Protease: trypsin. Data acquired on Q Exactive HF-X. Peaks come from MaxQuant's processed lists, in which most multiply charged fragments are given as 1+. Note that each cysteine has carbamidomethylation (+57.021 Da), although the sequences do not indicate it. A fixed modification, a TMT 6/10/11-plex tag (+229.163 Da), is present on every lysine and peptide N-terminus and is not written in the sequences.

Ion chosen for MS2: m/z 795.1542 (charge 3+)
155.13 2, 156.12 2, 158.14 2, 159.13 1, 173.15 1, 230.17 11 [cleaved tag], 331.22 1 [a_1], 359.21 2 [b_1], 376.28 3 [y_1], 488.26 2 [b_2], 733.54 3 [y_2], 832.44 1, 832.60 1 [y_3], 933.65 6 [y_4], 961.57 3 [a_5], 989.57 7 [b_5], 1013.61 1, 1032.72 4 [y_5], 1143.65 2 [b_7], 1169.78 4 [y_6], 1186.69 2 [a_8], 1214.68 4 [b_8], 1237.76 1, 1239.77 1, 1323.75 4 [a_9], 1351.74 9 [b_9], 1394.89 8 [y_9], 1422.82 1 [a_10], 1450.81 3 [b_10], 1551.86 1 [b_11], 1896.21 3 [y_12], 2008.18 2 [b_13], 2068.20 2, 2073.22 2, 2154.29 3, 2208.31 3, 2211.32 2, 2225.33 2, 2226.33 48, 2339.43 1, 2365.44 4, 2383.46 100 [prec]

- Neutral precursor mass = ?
  First m/z − 1.00728, then × 3: 2382.441 Da.

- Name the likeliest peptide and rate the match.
  EESGKPGAHVTVKK
ID confidence: very high
Also possible: nothing close

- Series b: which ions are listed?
  b1, b2, b5, b7, b8, b9, b10, b11 and b13.

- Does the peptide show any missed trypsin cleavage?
  1 in total, after K13.